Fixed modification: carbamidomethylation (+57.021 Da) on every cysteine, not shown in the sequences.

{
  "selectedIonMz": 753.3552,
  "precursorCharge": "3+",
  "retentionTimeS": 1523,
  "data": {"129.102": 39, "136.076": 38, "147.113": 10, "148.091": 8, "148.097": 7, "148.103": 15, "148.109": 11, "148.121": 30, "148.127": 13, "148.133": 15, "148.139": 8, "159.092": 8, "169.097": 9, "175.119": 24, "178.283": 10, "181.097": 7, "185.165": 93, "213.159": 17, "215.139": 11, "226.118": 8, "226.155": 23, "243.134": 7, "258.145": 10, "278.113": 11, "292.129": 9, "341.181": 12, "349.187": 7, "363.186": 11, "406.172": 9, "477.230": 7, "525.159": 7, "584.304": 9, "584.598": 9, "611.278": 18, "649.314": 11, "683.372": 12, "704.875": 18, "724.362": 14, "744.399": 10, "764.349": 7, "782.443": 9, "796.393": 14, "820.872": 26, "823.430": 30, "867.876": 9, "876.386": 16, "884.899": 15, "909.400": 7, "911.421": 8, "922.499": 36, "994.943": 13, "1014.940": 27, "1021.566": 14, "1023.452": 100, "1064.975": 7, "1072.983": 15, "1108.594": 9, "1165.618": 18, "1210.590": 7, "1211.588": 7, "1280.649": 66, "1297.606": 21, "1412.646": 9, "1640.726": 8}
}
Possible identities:
1. IVGGYQNNDSWLDRYNSEK 99%
Bonds covered: 13 of 18
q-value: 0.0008
Protein match: Hydroxamate siderophore receptor FhuE (fhuE, P16869)
Taxon: Escherichia coli
Measured neutral mass: 2257.044 Da
Marked peaks: y1-H2O at 129.102 | immonium Y at 136.076 | y1 at 147.113 | immonium W at 159.092 | a2 at 185.165 | b2 at 213.159 | y2-H2O at 258.145 | YN internal at 278.113 | YQ internal at 292.129 | y3 at 363.186 | YQN internal at 406.172 | y4 at 477.230 | y10++ at 649.314 | y6 at 796.393 | y13++ at 820.872 | y14-NH3++ at 876.386 | y14++ at 884.899 | y7 at 911.421 | y16++ at 994.943 | y17-NH3++ at 1014.940 | y17++ at 1023.452 | y18++ at 1072.983 | y9 at 1210.590 | y9 13C at 1211.588 | y10 at 1297.606 | y11 at 1412.646 | y13 at 1640.726

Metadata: The sample derives from Escherichia coli. Escherichia coli K12 cells were grown with the photo-reactive amino acid photo-leucine and UV crosslinked in vivo; the membrane fraction was digested and crosslinked peptides enriched by strong cation exchange and size-exclusion chromatography. The crosslinks serve as distance restraints for AlphaLink, a modified AlphaFold2 that integrates experimental contacts into structure prediction. Conditions of this sample: run type: fraction series; strain: K12; material: cells; treatment: photo-leucine labelling and in-cell UV crosslinking; dose: 0.75 mM photo-leucine; time: 22 h growth; medium: M9 minimal medium with 0.2% glucose; extract: membrane fraction, crosslinked peptides enriched by SCX and SEC; fraction: SCX20_SEC6. The proteins were cleaved with trypsin. For these measurements the instrument was Orbitrap Fusion Lumos.